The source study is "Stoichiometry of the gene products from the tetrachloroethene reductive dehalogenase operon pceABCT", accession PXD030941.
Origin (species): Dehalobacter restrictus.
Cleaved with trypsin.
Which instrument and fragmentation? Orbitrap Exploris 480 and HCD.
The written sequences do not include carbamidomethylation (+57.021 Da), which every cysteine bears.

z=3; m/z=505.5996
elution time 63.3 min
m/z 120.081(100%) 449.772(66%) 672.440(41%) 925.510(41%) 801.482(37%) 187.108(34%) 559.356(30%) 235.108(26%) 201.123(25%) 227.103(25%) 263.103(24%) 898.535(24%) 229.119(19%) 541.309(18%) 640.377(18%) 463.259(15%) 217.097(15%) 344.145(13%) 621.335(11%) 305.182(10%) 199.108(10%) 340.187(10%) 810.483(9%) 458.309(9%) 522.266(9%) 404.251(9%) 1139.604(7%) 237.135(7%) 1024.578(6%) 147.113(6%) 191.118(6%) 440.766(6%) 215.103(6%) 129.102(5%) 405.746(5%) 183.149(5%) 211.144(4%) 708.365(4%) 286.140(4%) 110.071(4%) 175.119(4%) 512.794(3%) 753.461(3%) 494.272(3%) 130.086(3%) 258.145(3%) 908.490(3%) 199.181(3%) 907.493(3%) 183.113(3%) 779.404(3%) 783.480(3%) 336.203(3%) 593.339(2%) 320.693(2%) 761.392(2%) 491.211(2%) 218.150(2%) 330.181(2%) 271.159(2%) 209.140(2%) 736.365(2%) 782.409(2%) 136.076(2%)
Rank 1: FDIDVN(deam)GIVHVSAK
Conf.: 0.99
Also possible: -
Theoretical neutral mass: 1513.7777 Da
Explained intensity: 56%
Bond coverage: 12 of 13
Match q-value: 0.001
Protein: Chaperone protein DnaK (dnaK, A0A857DFR9)
Protein positions: 447-460
Species: Dehalobacter restrictus
Order taken from the database: F1-D2
Matched peaks: 110.071 = imm(H), 120.081 = imm(F), 129.102 = y1-H2O, 130.086 = y1-NH3, 147.113 = y1, 187.108 = VS internal, 201.123 = y2-NH3, 209.140 = VH-CO internal, 215.103 = DV internal, 218.150 = y2, 229.119 = DI internal, 235.108 = a2, 237.135 = VH internal, 258.145 = VSA internal, 263.103 = b2, 271.159 = y5++, 286.140 = N(deam)GI internal, 305.182 = y3, 320.693 = y6++, 336.203 = VHV internal, 344.145 = DID internal, 404.251 = y4, 405.746 = y8++, 463.259 = y9++, 491.211 = b4, 512.794 = y10++, 541.309 = y5, 640.377 = y6, 753.461 = y7, 810.483 = y8, 907.493 = y9-H2O, 908.490 = y9-NH3, 925.510 = y9, 1024.578 = y10, 1139.604 = y11